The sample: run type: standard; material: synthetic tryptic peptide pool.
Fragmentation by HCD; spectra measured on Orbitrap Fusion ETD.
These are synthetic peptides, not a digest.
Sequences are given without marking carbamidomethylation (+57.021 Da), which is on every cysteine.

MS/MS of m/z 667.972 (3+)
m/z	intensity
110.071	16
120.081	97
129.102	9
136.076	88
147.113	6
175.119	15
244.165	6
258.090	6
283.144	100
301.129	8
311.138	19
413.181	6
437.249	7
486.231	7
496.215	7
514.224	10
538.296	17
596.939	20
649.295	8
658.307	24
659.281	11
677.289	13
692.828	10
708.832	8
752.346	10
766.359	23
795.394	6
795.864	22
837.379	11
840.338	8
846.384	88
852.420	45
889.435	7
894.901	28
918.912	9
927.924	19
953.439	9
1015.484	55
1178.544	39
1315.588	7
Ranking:
* FYTSSTHYYGQETYVR 99%
Modifications: none
Formula: C92H124N22O29
Calculated monoisotopic mass: 2000.8905 Da
Matched intensity: 81%
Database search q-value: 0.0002
Order not shown by the fragments: Q11-E12, Y14-V15
Ions assigned: y(1) at 175.12 | y(3) at 437.25 | y(4) at 538.30 | y(6) at 795.39 | y(7) at 852.42 | y(8) at 1015.48 | y(9) at 1178.54 | y(10) at 1315.59 | y(10)^2 at 658.31 | y(11)^2 at 708.83 | y(12)^2 at 752.35 | y(13)^2 at 795.86 | y(14)^2 at 846.38 | y(15)^2 at 927.92 | b(2) at 311.14 | y(10)-H2O^2 at 649.30 | y(14)-H2O^2 at 837.38 | y(15)-H2O^2 at 918.91 | b(11)-H2O^2 at 659.28 | a(2) at 283.14 | int. HY at 301.13 | int. SSTH at 413.18 | immonium H at 110.07 | immonium F at 120.08 | immonium Y at 136.08